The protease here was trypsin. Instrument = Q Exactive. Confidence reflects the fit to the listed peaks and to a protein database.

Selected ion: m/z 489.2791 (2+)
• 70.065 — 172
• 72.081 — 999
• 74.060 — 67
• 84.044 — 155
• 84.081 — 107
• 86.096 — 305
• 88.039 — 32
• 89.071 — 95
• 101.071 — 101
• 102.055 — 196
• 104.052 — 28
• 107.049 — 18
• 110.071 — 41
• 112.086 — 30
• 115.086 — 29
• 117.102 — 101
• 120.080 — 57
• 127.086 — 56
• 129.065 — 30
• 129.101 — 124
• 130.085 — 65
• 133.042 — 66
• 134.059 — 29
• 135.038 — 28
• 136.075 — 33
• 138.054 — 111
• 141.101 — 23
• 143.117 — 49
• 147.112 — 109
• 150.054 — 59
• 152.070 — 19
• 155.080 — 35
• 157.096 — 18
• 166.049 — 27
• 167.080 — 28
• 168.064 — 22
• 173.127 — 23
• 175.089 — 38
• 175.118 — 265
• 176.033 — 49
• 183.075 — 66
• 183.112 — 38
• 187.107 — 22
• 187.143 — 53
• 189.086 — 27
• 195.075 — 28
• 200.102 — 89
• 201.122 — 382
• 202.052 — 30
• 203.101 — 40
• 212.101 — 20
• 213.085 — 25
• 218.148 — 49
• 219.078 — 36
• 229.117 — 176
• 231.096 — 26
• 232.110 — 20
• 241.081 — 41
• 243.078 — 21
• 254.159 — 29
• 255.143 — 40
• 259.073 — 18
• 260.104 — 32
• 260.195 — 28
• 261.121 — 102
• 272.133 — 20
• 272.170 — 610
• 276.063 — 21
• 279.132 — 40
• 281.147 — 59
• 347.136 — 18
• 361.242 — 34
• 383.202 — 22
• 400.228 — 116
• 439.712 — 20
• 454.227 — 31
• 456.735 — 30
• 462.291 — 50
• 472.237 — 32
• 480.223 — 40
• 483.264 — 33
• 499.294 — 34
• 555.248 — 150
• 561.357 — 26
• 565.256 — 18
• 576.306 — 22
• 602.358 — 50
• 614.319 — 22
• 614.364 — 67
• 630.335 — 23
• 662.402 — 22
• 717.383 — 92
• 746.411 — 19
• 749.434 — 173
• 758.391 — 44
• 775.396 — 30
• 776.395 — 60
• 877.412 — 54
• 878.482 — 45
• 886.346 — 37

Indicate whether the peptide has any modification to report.
No modification to report.

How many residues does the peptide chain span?
Its length is 9 residues.

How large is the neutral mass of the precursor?
976.544 Da, the result of (m/z minus 1.00728) times 2.

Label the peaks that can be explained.
| m/z | ion |
|---|---|
| 147.112 | y1 +K |
| 260.195 | y2 +I |
| 361.242 | y3 +T |
| 462.291 | y4 +T |
| 561.357 | y5 +V |
| 662.402 | y6 +T |
| 749.434 | y7 +S |
| 878.482 | y8 +E |
| 229.117 | b2 +VE |
| 129.101 | y1-18 |
| 130.085 | y1-17 |
| 201.122 | a2 |
| 72.081 | imm V |
| 74.060 | imm T |
| 84.044 | imm E-18 |
| 84.081 | imm K-17 |
| 86.096 | imm L/I |
| 102.055 | imm E |

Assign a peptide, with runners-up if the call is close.
VESTVTTIK (0.99)

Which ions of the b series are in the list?
b2.

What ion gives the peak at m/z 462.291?
m/z 462.291 corresponds to y4, i.e. the last 4 residues (TTIK), charge 1+.

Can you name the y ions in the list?
y1, y2, y3, y4, y5, y6, y7 and y8.